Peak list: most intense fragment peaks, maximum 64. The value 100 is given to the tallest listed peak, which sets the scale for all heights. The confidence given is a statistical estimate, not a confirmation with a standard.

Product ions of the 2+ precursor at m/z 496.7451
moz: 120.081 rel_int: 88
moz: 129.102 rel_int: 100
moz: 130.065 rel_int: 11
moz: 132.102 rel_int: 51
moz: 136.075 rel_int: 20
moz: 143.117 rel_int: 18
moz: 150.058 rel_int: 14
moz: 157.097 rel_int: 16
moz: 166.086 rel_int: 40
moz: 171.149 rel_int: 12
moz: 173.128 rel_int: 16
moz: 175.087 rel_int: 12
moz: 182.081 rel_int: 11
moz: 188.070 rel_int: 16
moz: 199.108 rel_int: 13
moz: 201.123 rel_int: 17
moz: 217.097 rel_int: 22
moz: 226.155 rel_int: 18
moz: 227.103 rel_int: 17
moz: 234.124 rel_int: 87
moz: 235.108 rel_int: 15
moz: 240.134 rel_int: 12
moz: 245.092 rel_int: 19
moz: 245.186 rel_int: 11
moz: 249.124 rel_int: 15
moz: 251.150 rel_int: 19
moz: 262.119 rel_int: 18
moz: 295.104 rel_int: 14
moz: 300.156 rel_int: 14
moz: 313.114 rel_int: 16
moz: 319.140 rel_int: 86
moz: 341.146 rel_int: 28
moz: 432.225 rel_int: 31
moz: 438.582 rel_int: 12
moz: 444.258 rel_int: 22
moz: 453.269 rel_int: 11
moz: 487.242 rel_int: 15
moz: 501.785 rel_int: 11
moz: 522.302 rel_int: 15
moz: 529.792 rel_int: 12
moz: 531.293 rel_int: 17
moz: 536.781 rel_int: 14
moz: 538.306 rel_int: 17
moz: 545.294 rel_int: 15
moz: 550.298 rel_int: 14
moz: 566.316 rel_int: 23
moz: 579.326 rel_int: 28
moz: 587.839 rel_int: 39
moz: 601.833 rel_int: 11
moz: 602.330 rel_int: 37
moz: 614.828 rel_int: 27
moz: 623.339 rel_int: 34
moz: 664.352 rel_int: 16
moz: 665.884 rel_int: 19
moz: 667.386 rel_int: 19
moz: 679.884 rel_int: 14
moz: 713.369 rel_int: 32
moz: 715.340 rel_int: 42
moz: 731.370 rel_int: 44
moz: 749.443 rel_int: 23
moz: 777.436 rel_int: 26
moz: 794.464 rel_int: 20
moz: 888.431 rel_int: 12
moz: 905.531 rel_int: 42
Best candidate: NFEAVLHY, 99%
Formula: C47H65N11O13 | Precursor error: -0.7 ppm | Intensity explained: 32% | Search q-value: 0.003 | Taxon: Homo sapiens | Measured neutral mass: 991.476 Da
Ion assignments: 120.081 imm(F), 234.124 a2, 319.140 y2, 731.370 y6, 602.330 y5, 713.369 y6-H2O, 432.225 y3, 136.075 imm(Y), 245.092 b2-NH3, 262.119 b2, 531.293 y4, 300.156 internal-EAV, 182.081 y1

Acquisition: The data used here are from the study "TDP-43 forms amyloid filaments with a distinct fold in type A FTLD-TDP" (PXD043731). The material is from Homo sapiens. Digest: chymotrypsin. Instrument: Orbitrap Eclipse; fragmentation: HCD.